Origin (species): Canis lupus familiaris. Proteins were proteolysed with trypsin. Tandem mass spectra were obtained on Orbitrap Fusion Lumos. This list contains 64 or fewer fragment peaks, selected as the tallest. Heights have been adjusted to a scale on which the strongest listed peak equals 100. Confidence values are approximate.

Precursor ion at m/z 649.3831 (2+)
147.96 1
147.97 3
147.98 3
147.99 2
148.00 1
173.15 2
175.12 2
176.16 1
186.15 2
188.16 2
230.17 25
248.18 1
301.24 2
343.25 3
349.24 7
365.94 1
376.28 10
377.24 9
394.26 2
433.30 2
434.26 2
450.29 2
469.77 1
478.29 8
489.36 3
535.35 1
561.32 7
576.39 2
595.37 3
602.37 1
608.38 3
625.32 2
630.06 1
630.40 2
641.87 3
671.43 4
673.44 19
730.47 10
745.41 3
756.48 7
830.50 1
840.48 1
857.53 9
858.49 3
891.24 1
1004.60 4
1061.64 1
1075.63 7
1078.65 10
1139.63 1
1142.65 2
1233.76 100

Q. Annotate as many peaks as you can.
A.
376.28,y1
489.36,y2
576.39,y3
673.44,y4
377.24,b1
478.29,b2
625.32,b3
756.48,y5-CH4SO
857.53,y6-CH4SO
561.32,b3-CH4SO
745.41,b5-CH4SO
858.49,b6-CH4SO
349.24,a1
450.29,a2
230.17,tag ion

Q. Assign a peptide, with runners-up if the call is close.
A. [+229.1629]-FTM[+15.9949]PSLK[+229.1629], confident

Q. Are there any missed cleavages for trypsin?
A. None present.

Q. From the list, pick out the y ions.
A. y1, y2, y3 and y4.

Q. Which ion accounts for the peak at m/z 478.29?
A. You are looking at b2 at m/z 478.29, which corresponds to the first 2 residues (FT), charge 1+.